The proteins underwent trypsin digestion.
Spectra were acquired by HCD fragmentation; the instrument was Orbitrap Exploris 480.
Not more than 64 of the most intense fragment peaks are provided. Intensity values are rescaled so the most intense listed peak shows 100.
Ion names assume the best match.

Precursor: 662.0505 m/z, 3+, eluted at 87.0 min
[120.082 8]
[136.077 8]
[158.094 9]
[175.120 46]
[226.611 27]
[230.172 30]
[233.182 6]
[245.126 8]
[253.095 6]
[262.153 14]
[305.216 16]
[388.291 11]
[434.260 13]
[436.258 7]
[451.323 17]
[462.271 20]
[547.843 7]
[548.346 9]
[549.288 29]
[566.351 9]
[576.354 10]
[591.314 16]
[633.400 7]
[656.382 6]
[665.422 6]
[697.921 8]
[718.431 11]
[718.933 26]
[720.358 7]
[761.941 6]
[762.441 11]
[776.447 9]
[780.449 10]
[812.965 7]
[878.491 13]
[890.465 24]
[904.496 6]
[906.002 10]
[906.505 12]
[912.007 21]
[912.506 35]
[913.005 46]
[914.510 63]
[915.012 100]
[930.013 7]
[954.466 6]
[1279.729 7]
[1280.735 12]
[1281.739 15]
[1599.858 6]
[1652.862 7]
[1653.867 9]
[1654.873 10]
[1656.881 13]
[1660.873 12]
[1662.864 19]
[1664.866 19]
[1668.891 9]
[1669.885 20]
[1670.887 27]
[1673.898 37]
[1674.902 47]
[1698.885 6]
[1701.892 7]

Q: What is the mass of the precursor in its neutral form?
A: Neutral mass: 1983.130 Da; formula: (m/z − 1.00728) × 3.

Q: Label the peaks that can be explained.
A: 175.12 is y1; 262.15 is y2; 462.27 is y4; 591.31 is y5; 720.36 is y6; 890.47 is y8; 718.43 is y10++; 434.26 is b1; 549.29 is b2; 547.84 is b4++; 576.35 is b5++; 761.94 is b8++; 158.09 is y1-NH3; 245.13 is y2-NH3; 305.22 is cleaved tag; 548.35 is b4++ isotope; 762.44 is b8++ isotope

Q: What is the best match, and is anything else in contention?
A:
#1 [TMTpro]-EDLK[TMTpro]GLEETVSR: 0.99

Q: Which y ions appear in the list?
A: y1, y2, y4, y5, y6, y8 and y10.